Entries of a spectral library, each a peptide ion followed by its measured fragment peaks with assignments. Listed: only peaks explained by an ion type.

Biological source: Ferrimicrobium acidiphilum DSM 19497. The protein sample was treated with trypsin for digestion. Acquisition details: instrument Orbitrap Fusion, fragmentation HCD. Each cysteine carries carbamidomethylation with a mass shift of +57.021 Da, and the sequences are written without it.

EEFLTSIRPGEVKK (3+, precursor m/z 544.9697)
147.1130 ... 66 y(1)
231.0978 ... 84 a(2)
233.1651 ... 58 FL-CO internal
241.0821 ... 73 b(2)-H2O
259.0930 ... 76 b(2)
261.1611 ... 29 FL internal
374.2767 ... 29 y(3)
388.1510 ... 138 b(3)-H2O
463.7946 ... 51 y(8)++
501.2337 ... 34 b(4)-H2O
507.3095 ... 346 y(9)++
539.2991 ... 89 parent-NH3+++
548.8270 ... 54 y(10)-H2O++
557.8333 ... 999 y(10)++
602.2834 ... 50 b(5)-H2O
605.3705 ... 57 y(11)-H2O++
614.3756 ... 403 y(11)++
657.3894 ... 58 y(6)
678.9044 ... 27 y(12)-H2O++
679.4055 ... 29 y(12)-H2O++ M+1
687.9097 ... 437 y(12)++
752.4268 ... 31 y(13)++
Posterior probability: 0.99